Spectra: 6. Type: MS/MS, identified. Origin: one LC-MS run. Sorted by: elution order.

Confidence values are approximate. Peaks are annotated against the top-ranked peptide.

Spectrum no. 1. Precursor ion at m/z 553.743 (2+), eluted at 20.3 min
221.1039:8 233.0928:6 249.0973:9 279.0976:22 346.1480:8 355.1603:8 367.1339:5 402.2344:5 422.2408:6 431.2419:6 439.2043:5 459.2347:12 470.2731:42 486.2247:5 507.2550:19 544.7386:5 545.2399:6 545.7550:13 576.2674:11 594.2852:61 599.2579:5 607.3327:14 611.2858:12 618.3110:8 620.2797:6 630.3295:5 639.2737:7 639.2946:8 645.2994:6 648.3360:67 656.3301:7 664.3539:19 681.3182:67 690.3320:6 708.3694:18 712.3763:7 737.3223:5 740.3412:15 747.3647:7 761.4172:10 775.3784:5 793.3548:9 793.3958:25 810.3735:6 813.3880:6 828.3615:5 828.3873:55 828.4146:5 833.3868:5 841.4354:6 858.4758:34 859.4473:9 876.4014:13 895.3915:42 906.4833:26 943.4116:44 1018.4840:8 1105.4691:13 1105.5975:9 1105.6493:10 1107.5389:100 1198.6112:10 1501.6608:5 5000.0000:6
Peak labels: y5 = 507.2550, y6 = 594.2852, y7 = 681.3182, y8 = 828.3873, y9 = 943.4116, b2 = 279.0976, y8-H2O = 810.3735, p-H2O++ = 544.7386, p-H2O++ iso1 = 545.2399
Top hit: YDFSSGTSSR [99%]

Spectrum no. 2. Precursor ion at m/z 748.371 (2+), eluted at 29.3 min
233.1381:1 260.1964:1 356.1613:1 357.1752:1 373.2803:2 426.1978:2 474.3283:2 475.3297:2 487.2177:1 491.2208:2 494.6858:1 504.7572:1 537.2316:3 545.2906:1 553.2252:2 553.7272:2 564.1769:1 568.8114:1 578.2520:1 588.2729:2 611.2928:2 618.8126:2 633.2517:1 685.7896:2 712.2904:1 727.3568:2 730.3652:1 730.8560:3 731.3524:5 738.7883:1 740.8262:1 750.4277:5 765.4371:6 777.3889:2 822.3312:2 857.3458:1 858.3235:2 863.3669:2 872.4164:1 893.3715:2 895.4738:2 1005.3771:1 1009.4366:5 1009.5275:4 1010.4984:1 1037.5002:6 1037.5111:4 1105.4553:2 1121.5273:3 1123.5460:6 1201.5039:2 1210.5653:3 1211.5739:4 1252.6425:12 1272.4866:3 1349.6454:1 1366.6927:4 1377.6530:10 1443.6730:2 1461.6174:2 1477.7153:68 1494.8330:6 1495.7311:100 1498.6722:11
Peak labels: y2 = 260.1964, y3 = 373.2803, y4 = 474.3283, y7 = 895.4738, y8 = 1009.5275, y10 = 1252.6425, y11 = 1366.6927, b4 = 487.2177, b7 = 893.3715, b11 = 1349.6454, b6-H2O = 712.2904, b8-NH3 = 1005.3771, b9-H2O = 1105.4553, b9-H2O++ = 553.2252, b9-NH3++ = 553.7272, p = 1495.7311
Top hit: ENKDNEYETIIK [90%]

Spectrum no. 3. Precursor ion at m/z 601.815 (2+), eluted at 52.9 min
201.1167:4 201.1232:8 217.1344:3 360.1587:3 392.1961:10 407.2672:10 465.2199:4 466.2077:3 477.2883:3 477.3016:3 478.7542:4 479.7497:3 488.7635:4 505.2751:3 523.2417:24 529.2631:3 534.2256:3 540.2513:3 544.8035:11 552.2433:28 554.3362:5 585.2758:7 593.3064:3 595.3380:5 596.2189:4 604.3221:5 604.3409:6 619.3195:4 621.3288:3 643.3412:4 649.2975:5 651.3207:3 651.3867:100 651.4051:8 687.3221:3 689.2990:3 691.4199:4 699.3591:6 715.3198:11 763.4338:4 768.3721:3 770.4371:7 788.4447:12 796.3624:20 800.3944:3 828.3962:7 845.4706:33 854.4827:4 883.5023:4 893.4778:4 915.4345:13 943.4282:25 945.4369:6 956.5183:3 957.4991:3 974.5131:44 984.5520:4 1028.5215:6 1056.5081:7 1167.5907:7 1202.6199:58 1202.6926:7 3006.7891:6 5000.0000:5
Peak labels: y3 = 407.2672, y4 = 554.3362, y5 = 651.3867, y6 = 788.4447, y7 = 845.4706, y8 = 974.5131, b5 = 552.2433, b6 = 649.2975, b7 = 796.3624, b8 = 943.4282, b9 = 1056.5081, y8-H2O++ = 478.7542, a2 = 201.1232, a7 = 768.3721, a8 = 915.4345, a9 = 1028.5215, p-NH3++ = 593.3064, p = 1202.6199, PFF internal = 392.1961
Top hit: DLEGHPFFLK [99%]

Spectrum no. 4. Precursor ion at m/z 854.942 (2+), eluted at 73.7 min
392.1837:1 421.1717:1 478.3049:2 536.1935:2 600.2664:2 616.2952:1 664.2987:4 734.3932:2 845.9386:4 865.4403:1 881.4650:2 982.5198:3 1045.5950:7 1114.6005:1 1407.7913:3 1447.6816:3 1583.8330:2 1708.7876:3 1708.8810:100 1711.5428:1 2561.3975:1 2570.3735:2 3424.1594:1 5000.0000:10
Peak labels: y4 = 478.3049, y9 = 1045.5950, y12 = 1407.7913, b5 = 536.1935, b6 = 664.2987, b11++ = 616.2952, p-H2O++ = 845.9386, p = 1708.8810
Top hit: EGDFSKPELLDIAFK [90%]

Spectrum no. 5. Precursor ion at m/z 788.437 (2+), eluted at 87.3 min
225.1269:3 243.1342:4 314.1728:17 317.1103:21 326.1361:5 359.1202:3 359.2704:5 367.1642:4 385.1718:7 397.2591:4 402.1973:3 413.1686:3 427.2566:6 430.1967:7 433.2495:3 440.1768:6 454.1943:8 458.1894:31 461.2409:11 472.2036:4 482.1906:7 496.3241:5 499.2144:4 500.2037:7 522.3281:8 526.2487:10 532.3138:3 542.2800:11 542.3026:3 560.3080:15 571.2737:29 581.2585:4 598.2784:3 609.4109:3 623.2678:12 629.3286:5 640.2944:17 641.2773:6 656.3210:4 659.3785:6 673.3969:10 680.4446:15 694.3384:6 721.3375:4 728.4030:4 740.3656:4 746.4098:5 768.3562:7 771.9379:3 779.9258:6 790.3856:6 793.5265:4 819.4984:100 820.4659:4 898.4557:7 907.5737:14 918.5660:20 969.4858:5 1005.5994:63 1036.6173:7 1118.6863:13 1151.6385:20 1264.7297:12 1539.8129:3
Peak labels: y4 = 522.3281, y7 = 819.4984, y8 = 918.5660, y9 = 1005.5994, y10 = 1118.6863, b4 = 458.1894, b5 = 571.2737, b3-H2O = 326.1361, b4-H2O = 440.1768, b6-H2O = 640.2944, b6-NH3 = 641.2773, a4 = 430.1967, p-NH3++ = 779.9258, SDN internal = 317.1103, PSLY internal = 461.2409, PSLYV internal = 560.3080, PSLYVI internal = 673.3969
Top hit: [+42.0106]-VSDNISVPSLYVIK [90%]

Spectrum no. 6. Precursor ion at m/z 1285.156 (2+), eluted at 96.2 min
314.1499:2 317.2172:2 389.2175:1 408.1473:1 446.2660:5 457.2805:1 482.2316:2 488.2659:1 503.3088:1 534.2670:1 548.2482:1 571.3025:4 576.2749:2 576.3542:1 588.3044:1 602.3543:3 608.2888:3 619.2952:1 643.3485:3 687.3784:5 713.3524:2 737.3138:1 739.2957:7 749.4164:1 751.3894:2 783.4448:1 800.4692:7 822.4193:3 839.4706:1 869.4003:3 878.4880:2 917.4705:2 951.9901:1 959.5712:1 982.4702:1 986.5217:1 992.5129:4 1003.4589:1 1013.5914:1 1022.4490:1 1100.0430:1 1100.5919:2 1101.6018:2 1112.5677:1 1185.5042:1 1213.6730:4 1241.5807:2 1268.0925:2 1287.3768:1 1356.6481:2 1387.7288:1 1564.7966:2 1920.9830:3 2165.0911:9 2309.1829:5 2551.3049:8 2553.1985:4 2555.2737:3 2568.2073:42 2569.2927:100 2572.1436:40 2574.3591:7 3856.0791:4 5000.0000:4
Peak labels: y3 = 317.2172, y4 = 446.2660, y6 = 602.3543, y7 = 749.4164, y9 = 992.5129, y12 = 1356.6481, y20 = 2309.1829, b6 = 687.3784, b7 = 800.4692, b9 = 1100.5919, b10 = 1213.6730, b7-NH3 = 783.4448, b9 iso1 = 1101.6018
Top hit: IFIQGQIWNINSYDQFGVELGK [90%]

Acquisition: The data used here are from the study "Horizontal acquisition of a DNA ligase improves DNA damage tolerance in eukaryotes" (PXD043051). organism=Adineta vaga. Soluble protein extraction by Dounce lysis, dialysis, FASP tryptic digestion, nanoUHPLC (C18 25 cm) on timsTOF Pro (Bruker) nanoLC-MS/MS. Recorded for this sample: material: whole animal soluble protein extract. The protease here was trypsin. Instrument of acquisition: timsTOF Pro.